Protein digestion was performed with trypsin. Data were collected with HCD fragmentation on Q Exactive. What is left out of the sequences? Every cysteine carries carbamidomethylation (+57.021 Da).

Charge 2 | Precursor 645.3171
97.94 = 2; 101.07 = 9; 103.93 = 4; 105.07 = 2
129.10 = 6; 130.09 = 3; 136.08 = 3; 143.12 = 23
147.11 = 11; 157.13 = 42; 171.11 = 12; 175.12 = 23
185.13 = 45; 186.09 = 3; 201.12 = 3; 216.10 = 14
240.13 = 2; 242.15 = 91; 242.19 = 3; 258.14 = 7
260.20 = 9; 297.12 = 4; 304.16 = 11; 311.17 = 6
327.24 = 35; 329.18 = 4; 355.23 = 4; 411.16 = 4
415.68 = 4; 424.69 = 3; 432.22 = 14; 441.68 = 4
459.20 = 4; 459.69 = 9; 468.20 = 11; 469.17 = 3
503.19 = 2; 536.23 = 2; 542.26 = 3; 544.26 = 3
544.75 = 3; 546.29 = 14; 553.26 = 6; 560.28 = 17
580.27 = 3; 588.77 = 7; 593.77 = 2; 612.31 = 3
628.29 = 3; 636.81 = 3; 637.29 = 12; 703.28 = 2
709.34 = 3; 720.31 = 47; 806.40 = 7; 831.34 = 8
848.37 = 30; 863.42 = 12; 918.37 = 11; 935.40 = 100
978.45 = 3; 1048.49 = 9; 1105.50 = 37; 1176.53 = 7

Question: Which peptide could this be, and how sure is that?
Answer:
- LAGLSQCQQER [0.99]

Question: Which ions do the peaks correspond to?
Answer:
101.07: imm(Q)
143.12: internal-GL-28
157.13: a2
171.11: internal-GL
175.12: y1
185.13: b2
201.12: internal-LS
216.10: internal-SQ
240.13: internal-GLS-18
242.15: b3
258.14: internal-GLS
304.16: y2
311.17: internal-LSQ-18
327.24: a4
329.18: internal-LSQ
355.23: b4
415.68: y6-18^2
424.69: y6^2
432.22: y3
459.20: y7-18^2
459.69: y7-17^2
468.20: y7^2
542.26: y4-18
544.26: y9-18^2
544.75: y9-18^2 13C
553.26: y9^2
560.28: y4
580.27: y10-17^2
588.77: y10^2
636.81: precursor-17^2
703.28: y5-17
720.31: y5
831.34: y6-17
848.37: y6
918.37: y7-17
935.40: y7
1048.49: y8
1105.50: y9
1176.53: y10

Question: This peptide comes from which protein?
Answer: Thyroglobulin type-1 domain-containing protein (NEMVEDRAFT_v1g1387, A7S7C4), residues 123 to 133.